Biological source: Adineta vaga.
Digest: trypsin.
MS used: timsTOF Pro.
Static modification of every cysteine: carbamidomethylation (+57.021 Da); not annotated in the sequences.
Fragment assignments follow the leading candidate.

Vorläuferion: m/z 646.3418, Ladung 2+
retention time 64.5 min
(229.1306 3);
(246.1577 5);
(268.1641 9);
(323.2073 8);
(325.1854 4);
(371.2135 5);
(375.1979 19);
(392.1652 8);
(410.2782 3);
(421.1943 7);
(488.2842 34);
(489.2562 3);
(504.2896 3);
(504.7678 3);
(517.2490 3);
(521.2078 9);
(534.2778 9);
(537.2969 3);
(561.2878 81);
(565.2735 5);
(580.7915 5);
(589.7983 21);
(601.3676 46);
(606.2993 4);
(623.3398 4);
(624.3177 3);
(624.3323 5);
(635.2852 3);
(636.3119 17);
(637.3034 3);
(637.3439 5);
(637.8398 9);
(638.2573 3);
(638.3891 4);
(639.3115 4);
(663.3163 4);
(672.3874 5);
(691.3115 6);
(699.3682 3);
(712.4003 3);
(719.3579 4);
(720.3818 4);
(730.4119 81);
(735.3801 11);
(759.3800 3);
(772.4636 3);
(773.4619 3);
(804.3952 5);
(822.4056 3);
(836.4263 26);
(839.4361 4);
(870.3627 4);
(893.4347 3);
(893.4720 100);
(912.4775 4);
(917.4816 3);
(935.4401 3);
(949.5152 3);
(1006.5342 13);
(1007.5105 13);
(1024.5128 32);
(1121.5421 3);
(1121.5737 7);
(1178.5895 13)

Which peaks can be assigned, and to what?
  246.1577 y(2) +AR
  375.1979 y(3) +E
  488.2842 y(4) +I
  601.3676 y(5) +L
  730.4119 y(6) +E
  893.4720 y(7) +Y
  1024.5128 y(8) +M
  1121.5737 y(9) +P
  561.2878 y(9)^2
  1178.5895 y(10) +G
  589.7983 y(10)^2
  268.1641 b(3) +LGP
  691.3115 b(6) +MYE
  804.3952 b(7) +L
  917.4816 b(8) +I
  229.1306 y(2)-NH3
  712.4003 y(6)-H2O
  580.7915 y(10)-H2O^2
  663.3163 a(6)
  637.3439 p-H2O^2
  392.1652 PMY internal
  521.2078 PMYE internal

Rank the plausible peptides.
LGPMYELIEAR (prob. 0.99)

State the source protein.
Small-subunit processome Utp12 domain-containing protein (EDS130_LOCUS8732, A0A813Y663, Adineta ricciae), residues 188 to 198 (other genes whose proteins hold it: 4).

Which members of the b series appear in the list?
b3, b6, b7 and b8.

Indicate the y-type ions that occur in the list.
y2, y3, y4, y5, y6, y7, y8, y9 and y10.

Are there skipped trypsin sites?
There are none.